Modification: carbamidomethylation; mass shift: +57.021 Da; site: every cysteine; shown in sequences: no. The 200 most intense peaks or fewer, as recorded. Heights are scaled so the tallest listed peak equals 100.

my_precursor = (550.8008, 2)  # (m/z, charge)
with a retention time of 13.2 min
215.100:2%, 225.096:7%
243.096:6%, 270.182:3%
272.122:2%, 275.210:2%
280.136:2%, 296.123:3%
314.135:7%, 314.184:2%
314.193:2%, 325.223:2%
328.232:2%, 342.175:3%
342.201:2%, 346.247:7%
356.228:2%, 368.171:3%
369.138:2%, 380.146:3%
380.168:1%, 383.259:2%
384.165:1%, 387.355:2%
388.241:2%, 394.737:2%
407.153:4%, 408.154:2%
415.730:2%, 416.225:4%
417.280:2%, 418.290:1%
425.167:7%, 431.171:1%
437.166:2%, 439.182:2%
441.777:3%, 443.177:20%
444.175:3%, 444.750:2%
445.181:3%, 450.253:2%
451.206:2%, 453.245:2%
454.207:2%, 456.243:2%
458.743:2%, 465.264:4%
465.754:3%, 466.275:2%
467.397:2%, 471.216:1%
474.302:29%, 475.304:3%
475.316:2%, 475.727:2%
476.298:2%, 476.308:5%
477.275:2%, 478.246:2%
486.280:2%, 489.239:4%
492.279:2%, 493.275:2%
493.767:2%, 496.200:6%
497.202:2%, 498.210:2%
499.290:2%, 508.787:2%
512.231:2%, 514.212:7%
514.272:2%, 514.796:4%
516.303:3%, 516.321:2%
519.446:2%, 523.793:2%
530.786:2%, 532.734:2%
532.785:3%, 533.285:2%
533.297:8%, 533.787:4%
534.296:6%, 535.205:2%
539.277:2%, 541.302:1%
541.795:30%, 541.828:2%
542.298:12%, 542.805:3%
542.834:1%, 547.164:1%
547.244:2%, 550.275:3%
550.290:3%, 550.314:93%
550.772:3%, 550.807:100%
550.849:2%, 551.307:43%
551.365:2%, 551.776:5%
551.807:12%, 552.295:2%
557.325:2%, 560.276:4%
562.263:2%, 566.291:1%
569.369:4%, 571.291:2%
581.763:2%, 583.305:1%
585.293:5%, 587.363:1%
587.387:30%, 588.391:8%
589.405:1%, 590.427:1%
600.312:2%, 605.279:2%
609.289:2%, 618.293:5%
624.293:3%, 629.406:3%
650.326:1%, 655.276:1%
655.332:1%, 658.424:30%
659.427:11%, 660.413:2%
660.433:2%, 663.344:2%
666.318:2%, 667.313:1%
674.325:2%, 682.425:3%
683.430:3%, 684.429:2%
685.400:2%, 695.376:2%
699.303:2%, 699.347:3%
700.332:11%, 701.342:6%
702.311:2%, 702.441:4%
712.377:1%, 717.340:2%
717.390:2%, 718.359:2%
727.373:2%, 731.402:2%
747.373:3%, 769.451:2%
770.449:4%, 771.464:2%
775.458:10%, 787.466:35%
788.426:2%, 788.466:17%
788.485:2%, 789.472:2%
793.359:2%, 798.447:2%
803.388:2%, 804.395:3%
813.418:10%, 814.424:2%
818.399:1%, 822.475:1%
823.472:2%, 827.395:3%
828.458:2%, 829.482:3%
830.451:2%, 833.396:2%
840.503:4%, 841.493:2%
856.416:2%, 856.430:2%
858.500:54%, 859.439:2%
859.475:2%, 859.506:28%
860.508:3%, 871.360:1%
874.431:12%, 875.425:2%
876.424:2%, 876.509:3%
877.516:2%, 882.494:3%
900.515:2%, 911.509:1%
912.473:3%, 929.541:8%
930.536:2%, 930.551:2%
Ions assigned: y2+ +KK (275.210); y3+ +A (346.247); y4+ +A (417.280); y5+ +G (474.302); y6+ +L (587.387); y7+ +A (658.424); y8+ +E (787.466); y9+ +A (858.500); y10+ +A (929.541); b2+ +(ac)-EA (243.096); b3+ +A (314.135); b4+ +E (443.177); b5+ +A (514.212); y3-H2O+ (328.232); y8-H2O+ (769.451); y8-NH3+ (770.449); y9-H2O+ (840.503); b3-H2O+ (296.123); b4-H2O+ (425.167); b5-H2O+ (496.200); b6-H2O+ (609.289); a2+ (215.100); p-H2O++ (541.795); internal AAE (272.122); y5+ 13C (475.304); b5-H2O+ 13C (497.202); p-H2O++ 13C (542.298); y6+ 13C (588.391); y7+ 13C (659.427); y7+ 13C2 (660.433); y8+ 13C (788.466); y8+ 13C2 (789.472); y9+ 13C (859.506); y9+ 13C2 (860.508); y10+ 13C (930.536); y10+ 13C (930.551)
Assignment: (ac)-EAAEALGAAKK, 90%
Calculated mass: 1099.5873 Da | Matched intensity: 37% | Bond coverage: 9 of 10 | Organism: Homo sapiens | Residues whose order the peaks leave open: none

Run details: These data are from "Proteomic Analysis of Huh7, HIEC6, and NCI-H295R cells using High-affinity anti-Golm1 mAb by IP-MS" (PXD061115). The sample was taken from Homo sapiens. Protease: trypsin. The data come from Bruker Daltonics timsTOF series.